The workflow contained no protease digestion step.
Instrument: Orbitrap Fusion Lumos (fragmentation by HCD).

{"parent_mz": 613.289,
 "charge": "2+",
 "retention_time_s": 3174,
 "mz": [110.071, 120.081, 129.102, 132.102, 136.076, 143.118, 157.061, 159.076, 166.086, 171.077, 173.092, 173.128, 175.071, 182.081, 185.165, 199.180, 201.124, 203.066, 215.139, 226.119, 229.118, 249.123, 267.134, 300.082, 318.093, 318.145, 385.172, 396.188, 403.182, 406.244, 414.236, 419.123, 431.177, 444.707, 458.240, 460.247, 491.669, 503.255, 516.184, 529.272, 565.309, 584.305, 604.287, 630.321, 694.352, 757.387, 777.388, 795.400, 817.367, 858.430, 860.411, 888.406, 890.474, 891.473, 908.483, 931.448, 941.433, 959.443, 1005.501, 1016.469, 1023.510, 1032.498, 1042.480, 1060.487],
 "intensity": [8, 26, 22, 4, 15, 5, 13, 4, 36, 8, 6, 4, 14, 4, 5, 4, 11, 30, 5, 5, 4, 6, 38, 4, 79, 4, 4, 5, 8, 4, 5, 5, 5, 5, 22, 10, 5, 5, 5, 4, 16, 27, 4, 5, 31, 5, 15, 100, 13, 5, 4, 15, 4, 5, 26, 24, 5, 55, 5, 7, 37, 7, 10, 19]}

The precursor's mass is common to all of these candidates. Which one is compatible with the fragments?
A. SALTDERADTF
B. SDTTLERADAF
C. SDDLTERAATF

C, which is SDDLTERAATF.

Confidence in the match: 0.99
Peak annotations: y1+ (166.086); y2+ (267.134); y5+ (565.309); y6+ (694.352); y7+ (795.400); y8+ (908.483); y9+ (1023.510); b2+ (203.066); b3+ (318.093); b4+ (431.177); b7+ (817.367); b8+ (888.406); b8++ (444.707); b9+ (959.443); b10+ (1060.487); y2-H2O+ (249.123); y7-H2O+ (777.388); y8-H2O+ (890.474); y9-H2O+ (1005.501); y9-H2O++ (503.255); b3-H2O+ (300.082); b9-H2O+ (941.433); b10-H2O+ (1042.480); a2+ (175.071); a4+ (403.182); a8+ (860.411); a9+ (931.448); a10+ (1032.498); parent-H2O++ (604.287); internal AT (173.092); internal DL-CO (201.124); internal LT (215.139); internal DL (229.118); imm F (120.081)